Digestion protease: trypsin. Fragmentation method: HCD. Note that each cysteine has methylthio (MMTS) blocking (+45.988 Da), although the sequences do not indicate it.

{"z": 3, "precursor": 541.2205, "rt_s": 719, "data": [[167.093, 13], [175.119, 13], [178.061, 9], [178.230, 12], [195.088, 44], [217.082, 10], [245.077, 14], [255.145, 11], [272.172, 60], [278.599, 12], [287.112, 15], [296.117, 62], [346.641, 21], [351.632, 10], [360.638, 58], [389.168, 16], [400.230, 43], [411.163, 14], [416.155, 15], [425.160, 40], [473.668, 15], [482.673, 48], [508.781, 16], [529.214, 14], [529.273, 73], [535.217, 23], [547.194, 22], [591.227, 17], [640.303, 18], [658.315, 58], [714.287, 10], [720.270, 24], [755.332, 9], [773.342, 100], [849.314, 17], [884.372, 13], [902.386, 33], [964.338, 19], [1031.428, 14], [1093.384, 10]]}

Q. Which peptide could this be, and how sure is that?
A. GHGHSDEEDEEQPR - firm, 99%

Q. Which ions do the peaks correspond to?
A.
175.119  y1
272.172  y2
400.230  y3
529.273  y4
658.315  y5
773.342  y6
902.386  y7
1031.428  y8
714.287  y12++
195.088  b2
389.168  b4
591.227  b6
296.117  b6++
720.270  b7
360.638  b7++
849.314  b8
425.160  b8++
964.338  b9
482.673  b9++
1093.384  b10
547.194  b10++
255.145  y2-NH3
640.303  y5-H2O
755.332  y6-H2O
884.372  y7-H2O
287.112  b6-H2O++
351.632  b7-H2O++
416.155  b8-H2O++
473.668  b9-H2O++
167.093  a2
535.217  prec-H2O+++
217.082  DE-CO internal
245.077  DE internal

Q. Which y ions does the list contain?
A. y1, y2, y3, y4, y5, y6, y7, y8 and y12.

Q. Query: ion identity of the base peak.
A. The signal at m/z 773.342 corresponds to y6, namely the last 6 residues (DEEQPR), charge 1+.

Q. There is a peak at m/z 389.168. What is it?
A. Ion b4 is the peak at m/z 389.168: the first 4 residues (GHGH), charge 1+.